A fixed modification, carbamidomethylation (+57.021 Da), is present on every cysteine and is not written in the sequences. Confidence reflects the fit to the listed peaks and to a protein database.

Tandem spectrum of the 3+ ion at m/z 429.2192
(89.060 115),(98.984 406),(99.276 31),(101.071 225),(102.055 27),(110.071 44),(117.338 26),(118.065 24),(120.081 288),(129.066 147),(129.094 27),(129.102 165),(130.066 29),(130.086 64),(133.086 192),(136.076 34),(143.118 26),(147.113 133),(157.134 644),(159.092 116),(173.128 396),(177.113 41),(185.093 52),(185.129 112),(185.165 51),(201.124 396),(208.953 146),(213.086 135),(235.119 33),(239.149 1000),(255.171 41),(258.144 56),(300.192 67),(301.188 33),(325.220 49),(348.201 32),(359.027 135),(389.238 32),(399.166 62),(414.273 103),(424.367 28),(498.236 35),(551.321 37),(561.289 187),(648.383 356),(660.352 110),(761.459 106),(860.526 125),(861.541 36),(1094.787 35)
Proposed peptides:
1. GAPDWVVGDLEK [90%]
Error: +0.6 ppm | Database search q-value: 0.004 | From protein: LPP20 lipoprotein (lpp20, P0A0V0) | Protein positions: 43-54 | Precursor neutral mass: 1284.636 Da | Order not fixed by the main ion series: G1-A2, P3-V6, G8-D9, L10-E11
Fragment assignments: [(101.071, "a2"), (561.289, "y5"), (129.102, "y1-H2O"), (129.066, "b2"), (147.113, "y1"), (159.092, "Imm-W"), (660.352, "y6"), (130.086, "y1-NH3"), (258.144, "y2-H2O"), (389.238, "y3"), (130.066, "y2-NH3 2+"), (102.055, "Imm-E")]

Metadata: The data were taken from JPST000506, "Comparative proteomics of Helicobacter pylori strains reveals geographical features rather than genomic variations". Sample details: organism: Helicobacter pylori. Proteins were subjected to digestion with trypsin.